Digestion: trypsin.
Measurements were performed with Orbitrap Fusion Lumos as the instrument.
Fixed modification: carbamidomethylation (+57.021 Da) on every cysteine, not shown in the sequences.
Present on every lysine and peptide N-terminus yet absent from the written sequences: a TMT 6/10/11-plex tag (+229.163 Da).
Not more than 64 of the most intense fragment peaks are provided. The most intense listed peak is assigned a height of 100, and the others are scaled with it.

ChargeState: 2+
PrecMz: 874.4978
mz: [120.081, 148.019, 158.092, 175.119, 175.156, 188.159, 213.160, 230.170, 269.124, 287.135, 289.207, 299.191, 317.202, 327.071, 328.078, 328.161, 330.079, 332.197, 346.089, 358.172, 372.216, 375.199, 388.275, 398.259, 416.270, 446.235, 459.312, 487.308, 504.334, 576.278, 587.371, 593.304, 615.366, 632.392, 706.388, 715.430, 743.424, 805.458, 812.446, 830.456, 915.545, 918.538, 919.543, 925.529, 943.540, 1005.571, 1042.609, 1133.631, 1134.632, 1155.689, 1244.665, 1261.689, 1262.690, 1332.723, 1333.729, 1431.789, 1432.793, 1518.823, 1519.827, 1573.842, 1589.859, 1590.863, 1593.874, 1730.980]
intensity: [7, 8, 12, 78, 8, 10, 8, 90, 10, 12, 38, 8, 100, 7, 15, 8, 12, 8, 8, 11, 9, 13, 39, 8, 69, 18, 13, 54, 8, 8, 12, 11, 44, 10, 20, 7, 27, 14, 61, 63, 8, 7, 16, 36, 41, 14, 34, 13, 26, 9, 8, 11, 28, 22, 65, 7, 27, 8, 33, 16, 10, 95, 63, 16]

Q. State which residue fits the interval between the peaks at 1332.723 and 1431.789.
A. The residue mass of valine (V) is 99.068, which matches the gap of 99.066.

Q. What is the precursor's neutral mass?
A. Applying (m/z − 1.00728) × 2 yields 1746.981 Da.

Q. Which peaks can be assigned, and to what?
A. 175.119: y1 +R, 375.199: y3 +AE, 446.235: y4 +A, 593.304: y5 +F, 706.388: y6 +L, 805.458: y7 +V, 918.538: y8 +L, 1005.571: y9 +S, 1133.631: y10 +Q, 1261.689: y11 +Q, 1332.723: y12 +A, 1431.789: y13 +V, 317.202: b1 +S, 416.270: b2 +V, 487.308: b3 +A, 615.366: b4 +Q, 743.424: b5 +Q, 830.456: b6 +S, 943.540: b7 +L, 1042.609: b8 +V, 1155.689: b9 +L, 158.092: y1-17, 287.135: y2-17, 358.172: y3-17, 576.278: y5-17, 1244.665: y11-17, 398.259: b2-18, 812.446: b6-18, 925.529: b7-18, 289.207: a1, 388.275: a2, 459.312: a3, 587.371: a4, 715.430: a5, 915.545: a7, 213.160: internal LV, 328.161: internal AQQ, 332.197: internal LFA, 120.081: imm(F), 230.170: whole tag

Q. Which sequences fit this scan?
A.
  SVAQQSLVLFAAER (very high)

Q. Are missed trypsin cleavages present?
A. It has none.

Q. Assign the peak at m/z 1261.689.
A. The annotation at m/z 1261.689 is y11, which stands for the last 11 residues (QQSLVLFAAER), charge 1+.

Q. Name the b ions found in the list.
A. b1, b2, b3, b4, b5, b6, b7, b8 and b9.